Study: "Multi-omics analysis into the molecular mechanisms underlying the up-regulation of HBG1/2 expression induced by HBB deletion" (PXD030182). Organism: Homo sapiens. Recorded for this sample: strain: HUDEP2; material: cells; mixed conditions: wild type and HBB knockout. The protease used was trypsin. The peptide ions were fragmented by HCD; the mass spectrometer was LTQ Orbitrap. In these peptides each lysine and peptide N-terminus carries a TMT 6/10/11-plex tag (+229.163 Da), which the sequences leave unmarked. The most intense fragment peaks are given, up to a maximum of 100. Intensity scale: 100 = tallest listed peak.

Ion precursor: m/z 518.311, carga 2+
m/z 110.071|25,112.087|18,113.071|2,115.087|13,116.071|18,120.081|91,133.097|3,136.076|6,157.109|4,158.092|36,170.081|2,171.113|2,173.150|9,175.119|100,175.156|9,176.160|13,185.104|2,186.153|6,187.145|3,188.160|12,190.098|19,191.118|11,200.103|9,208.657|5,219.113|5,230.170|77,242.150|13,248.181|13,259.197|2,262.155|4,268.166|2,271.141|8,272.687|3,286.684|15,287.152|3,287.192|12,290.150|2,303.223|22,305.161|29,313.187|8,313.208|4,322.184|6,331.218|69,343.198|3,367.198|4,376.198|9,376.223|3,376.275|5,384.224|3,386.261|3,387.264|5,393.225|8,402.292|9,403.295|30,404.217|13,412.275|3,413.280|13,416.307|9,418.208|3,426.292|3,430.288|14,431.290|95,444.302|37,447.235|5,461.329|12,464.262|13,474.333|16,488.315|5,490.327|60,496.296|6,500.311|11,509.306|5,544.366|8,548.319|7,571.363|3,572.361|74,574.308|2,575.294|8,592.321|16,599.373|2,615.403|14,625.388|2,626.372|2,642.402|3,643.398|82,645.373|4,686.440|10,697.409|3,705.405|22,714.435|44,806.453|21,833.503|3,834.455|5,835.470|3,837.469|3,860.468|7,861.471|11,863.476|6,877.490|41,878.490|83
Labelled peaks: 112.087 [immonium R-17]; 120.081 [immonium F]; 157.109 [y1-18]; 158.092 [y1-17]; 175.119 [y1]; 191.118 [AF-28 internal]; 200.103 [QA internal]; 219.113 [AF internal]; 230.170 [cleaved tag]; 242.150 [IQ internal]; 271.141 [QAA internal]; 290.150 [AAF internal]; 303.223 [a1]; 305.161 [y2-17]; 313.187 [IQA internal]; 322.184 [y2]; 331.218 [b1]; 376.198 [y3-17]; 384.224 [IQAA internal]; 393.225 [y3]; 416.307 [a2]; 418.208 [QAAF internal]; 426.292 [b2-18]; 444.302 [b2]; 447.235 [y4-17]; 464.262 [y4]; 509.306 [precursor-18^2]; 544.366 [a3]; 572.361 [b3]; 575.294 [y5-17]; 592.321 [y5]; 615.403 [a4]; 625.388 [b4-18]; 626.372 [b4-17]; 643.398 [b4]; 686.440 [a5]; 697.409 [b5-17]; 705.405 [y6]; 714.435 [b5]
What it could be:
  TIQAAFR | 0.99
Modified residues: only the fixed ones; Molecular formula: C44[13C]4H79N12[15N]O12; Calculated monoisotopic mass: 1034.6076 Da; Explained intensity: 55%; Bonds covered: 6 of 6; Taxon: Homo sapiens; Measured neutral mass: 1034.607 Da